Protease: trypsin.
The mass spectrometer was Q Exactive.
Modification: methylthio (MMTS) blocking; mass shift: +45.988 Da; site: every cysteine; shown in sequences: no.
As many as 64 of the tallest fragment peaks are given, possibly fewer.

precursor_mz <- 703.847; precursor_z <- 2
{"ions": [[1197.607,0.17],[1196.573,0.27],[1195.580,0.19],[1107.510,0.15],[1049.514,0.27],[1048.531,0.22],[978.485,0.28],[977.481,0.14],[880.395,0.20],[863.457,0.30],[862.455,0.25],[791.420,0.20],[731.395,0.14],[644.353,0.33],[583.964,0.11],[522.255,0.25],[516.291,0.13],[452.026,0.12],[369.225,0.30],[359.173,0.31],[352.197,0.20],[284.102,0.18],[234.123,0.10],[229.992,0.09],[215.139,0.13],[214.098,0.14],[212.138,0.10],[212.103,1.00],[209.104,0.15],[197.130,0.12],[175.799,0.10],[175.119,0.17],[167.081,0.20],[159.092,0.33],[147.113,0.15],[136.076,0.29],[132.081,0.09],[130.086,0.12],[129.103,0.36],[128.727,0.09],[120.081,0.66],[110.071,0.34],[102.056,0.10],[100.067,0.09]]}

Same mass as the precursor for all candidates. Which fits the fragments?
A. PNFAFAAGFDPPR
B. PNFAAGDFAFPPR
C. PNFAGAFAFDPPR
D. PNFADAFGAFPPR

Answer D: PNFADAFGAFPPR.

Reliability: 99%
Peak labels:
- imm(F), 120.081
- y1, 175.119
- b2, 212.103
- y3-NH3, 352.197
- b3, 359.173
- y3, 369.225
- y4, 516.291
- y6, 644.353
- y7, 791.420
- y8, 862.455
- y9, 977.481
- y10, 1048.531
- y11, 1195.580
- y11 13C, 1196.573